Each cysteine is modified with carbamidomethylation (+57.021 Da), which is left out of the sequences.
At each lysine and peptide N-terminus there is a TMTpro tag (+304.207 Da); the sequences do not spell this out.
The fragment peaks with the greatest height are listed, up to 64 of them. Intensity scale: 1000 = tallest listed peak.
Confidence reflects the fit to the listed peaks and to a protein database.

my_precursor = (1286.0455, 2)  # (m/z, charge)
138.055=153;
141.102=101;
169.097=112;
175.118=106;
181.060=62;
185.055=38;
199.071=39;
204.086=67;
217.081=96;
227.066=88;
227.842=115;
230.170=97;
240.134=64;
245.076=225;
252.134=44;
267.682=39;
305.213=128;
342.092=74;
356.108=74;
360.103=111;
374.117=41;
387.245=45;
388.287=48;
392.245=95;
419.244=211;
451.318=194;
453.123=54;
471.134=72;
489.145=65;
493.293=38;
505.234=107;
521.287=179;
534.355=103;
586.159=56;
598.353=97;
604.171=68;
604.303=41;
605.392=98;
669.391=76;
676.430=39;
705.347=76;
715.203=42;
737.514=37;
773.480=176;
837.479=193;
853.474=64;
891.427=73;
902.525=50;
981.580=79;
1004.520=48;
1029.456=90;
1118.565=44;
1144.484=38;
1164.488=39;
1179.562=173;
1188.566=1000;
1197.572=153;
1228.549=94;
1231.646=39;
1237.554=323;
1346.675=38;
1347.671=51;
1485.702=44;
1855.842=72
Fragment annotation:
  175.118 y1 +R
  505.234 y5
  604.303 y6 +V
  705.347 y7 +T
  392.245 b1 +S
  521.287 b2 +E
  891.427 b6
  1004.520 b7 +I
  1118.565 b8 +N
  1231.646 b9 +I
  1346.675 b10 +D
  493.293 a2
  305.213 cleaved tag
  1347.671 b10 isotope
Rank 1: SEPSGEINIDS(+79.97)S(+79.97)GETVGSGER, probability 70% or SEPSGEINIDS(+79.97)SGET(+79.97)VGSGER, probability 10% or SEPSGEINIDSS(+79.97)GET(+79.97)VGSGER, probability 5%
Source protein: Condensin-2 complex subunit D3 (NCAPD3, P42695)
Taxon: Homo sapiens

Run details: The sample under study is from Homo sapiens. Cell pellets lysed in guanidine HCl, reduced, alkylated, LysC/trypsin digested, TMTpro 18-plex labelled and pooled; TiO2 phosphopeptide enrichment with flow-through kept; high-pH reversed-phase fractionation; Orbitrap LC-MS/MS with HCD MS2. Experimental condition: method: TMTpro 18-plex, Orbitrap HCD MS2. For digestion, trypsin was used. Fragmented using HCD.